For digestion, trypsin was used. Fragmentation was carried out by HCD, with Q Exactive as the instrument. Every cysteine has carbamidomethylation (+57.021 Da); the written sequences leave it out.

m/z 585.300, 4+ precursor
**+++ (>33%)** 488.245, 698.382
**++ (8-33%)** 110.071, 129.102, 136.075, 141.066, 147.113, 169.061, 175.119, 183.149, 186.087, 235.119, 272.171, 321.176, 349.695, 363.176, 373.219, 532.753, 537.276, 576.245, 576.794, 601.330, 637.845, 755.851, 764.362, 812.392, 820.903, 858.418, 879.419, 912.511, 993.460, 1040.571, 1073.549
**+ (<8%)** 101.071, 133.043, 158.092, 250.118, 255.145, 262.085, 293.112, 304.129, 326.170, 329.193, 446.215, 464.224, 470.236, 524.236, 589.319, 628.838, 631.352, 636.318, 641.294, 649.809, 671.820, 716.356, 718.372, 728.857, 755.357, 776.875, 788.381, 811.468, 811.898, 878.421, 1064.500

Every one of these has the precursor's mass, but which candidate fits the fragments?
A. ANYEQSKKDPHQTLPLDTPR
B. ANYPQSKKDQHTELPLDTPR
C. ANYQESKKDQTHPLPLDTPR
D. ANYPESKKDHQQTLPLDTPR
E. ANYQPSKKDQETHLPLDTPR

It is A, ANYEQSKKDPHQTLPLDTPR. Series b and y, matched ions: 19 for A, 12 for B, 15 for C, 15 for D and 13 for E.

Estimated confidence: very high, 99%
Annotated peaks:
y6 698.382
y4 488.245
y3 373.219
y6²⁺ 349.695
y11²⁺ 637.845
b2 186.087
internal PH 235.119
y5 601.330
y9 1040.571
y8 912.511
b2-NH3 169.061
Imm-Y 136.075
b14²⁺ 820.903
y1 175.119
b14-NH3²⁺ 812.392
b9²⁺ 532.753
b13-NH3²⁺ 755.851
y2 272.171
b13²⁺ 764.362
internal PHQ 363.176
Imm-H 110.071
y7 811.468
y10²⁺ 589.319
b11²⁺ 649.809
b13-H2O²⁺ 755.357
internal PHQT 464.224
internal PLD 326.170
a2 158.092
Imm-Q 101.071
y18³⁺ 718.372
y11-H2O²⁺ 628.838
b14-H2O²⁺ 811.898
b9 1064.500
b9-NH3²⁺ 524.236
y4-H2O 470.236
b11-NH3²⁺ 641.294
y2-NH3 255.145
internal YE 293.112